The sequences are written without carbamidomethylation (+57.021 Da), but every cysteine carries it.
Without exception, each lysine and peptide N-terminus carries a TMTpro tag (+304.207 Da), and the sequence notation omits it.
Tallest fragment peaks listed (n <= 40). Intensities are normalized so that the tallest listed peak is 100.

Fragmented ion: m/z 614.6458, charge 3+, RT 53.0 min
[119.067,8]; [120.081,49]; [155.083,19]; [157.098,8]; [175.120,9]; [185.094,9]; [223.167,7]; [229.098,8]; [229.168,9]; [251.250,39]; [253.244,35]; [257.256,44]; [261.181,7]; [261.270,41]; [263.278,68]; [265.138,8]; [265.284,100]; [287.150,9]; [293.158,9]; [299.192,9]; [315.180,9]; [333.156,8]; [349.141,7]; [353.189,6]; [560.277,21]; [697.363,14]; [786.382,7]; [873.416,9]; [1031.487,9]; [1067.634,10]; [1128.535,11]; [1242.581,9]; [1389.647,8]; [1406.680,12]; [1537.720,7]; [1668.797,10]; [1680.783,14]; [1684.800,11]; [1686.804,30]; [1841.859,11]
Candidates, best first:
- MFGGPGTSSRPSSNR (confidence 90%)
Modified residues: only the fixed ones | Molecular formula: C70[13C]7H125N23[15N]2O25S | Calculated mass: 1840.9175 Da | Explained intensity: 22% | Cleavages seen: 4 of 14 | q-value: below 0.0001 | Protein's organism: Cricetulus griseus | Neutral mass: 1840.916 Da | Stretches of unproven order: F2-G4, P5-R10, P11-N14
Marked peaks:
[119.067,8] (?); [120.081,49] (imm F); [155.083,19] (?); [157.098,8] (?); [175.120,9] (y1); [185.094,9] (?); [223.167,7] (?); [229.098,8] (?); [229.168,9] (?); [251.250,39] (?); [253.244,35] (?); [257.256,44] (?); [261.181,7] (?); [261.270,41] (?); [263.278,68] (?); [265.138,8] (?); [265.284,100] (?); [287.150,9] (?); [293.158,9] (?); [299.192,9] (?); [315.180,9] (?); [333.156,8] (?); [349.141,7] (?); [353.189,6] (?); [560.277,21] (y5); [697.363,14] (b4); [786.382,7] (y7-NH3); [873.416,9] (y8-NH3); [1031.487,9] (y10-NH3); [1067.634,10] (?); [1128.535,11] (y11-NH3); [1242.581,9] (y13-NH3); [1389.647,8] (y14-NH3); [1406.680,12] (y14); [1537.720,7] (?); [1668.797,10] (?); [1680.783,14] (?); [1684.800,11] (?); [1686.804,30] (?); [1841.859,11] (?)

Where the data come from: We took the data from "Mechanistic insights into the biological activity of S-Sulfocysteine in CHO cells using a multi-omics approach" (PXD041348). The sample analysed here came from Cricetulus griseus. Recorded for this sample: run type: fraction series; strain: CHO-K1 GS; material: cells; extract: tryptic peptides, high pH reversed-phase fraction; fraction: fraction 4. Protein digestion was performed with trypsin. Tandem mass spectra were obtained on timsTOF Pro.